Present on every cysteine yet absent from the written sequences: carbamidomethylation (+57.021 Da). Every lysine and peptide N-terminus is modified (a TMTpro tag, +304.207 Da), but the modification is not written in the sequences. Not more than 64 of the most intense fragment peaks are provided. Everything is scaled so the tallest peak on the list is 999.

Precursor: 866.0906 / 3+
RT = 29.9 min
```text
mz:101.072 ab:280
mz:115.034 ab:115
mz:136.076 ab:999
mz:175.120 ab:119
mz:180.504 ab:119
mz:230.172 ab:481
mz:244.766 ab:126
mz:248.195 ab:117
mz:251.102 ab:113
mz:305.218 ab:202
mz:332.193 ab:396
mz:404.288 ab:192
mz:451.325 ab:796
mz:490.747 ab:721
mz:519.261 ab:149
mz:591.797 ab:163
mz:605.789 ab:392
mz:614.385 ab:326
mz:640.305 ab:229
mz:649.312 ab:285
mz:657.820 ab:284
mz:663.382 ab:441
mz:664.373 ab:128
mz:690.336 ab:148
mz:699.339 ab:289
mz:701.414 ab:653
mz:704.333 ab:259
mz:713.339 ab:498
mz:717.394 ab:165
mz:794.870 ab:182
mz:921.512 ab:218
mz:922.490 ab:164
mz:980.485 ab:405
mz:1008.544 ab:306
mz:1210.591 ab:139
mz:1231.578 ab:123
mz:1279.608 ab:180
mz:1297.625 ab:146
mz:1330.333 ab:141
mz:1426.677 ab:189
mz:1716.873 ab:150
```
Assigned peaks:
ion	m/z
Y immonium	136.076
y1+	451.325
b6++	490.747
y3+	701.414
b10++	713.339
b3+	663.382
b6+	980.485
b3++	332.193
b8++	605.789
y2+	614.385
y6+	1008.544
b9++	649.312
Q immonium	101.072
b10-H2O++	704.333
b9-H2O++	640.305
y5+	921.512
whole tag	305.218
b11++	794.870
b9-H2O+	1279.608
b4-NH3+	717.394
b9+	1297.625
b8+	1210.591
int. YS	251.102
Shortlist:
- RSDAMDTESQYSGYSYK, 99%
Mods: only the fixed ones
Chemical formula: C99[13C]14H172N24[15N]4O39S
Calculated monoisotopic mass: 2595.2408 Da
Mass error: +3.5 ppm
Cleavages seen: 10 of 16

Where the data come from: Source species: Mus musculus. Sample conditions: material: medial prefrontal cortex. The digestion used trypsin. Instrument for these spectra: Orbitrap Fusion Lumos.